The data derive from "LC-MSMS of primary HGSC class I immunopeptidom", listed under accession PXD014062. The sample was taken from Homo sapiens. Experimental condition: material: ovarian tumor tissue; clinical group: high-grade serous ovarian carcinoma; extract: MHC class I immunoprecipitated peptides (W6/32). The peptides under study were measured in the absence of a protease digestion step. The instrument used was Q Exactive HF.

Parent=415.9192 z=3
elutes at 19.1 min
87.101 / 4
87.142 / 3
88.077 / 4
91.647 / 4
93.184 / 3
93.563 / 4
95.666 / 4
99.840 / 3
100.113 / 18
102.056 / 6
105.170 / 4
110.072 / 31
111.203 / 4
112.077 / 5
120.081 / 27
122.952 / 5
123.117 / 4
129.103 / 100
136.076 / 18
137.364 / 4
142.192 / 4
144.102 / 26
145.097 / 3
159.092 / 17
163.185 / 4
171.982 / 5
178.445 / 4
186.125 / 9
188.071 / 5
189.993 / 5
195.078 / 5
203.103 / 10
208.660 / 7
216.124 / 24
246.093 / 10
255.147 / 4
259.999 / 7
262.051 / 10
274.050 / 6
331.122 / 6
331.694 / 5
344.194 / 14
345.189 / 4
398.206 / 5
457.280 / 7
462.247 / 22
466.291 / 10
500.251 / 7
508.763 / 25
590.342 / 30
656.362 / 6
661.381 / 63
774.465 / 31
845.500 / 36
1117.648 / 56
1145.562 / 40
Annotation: {"y3": 462.247, "y4": 590.342, "y5": 661.381, "y6": 774.465, "y7": 845.500, "y10": 1117.648, "b3-H2O": 255.147, "SGKA internal": 344.194, "imm(W)": 159.092}
Possible sequences:
* KSGKALAKTRW 0.99
Mods: none
Formula: C56H96N18O14
Theoretical neutral mass: 1244.7353 Da
Precursor mass error: +0.3 ppm
Explained intensity: 35%
Species: Homo sapiens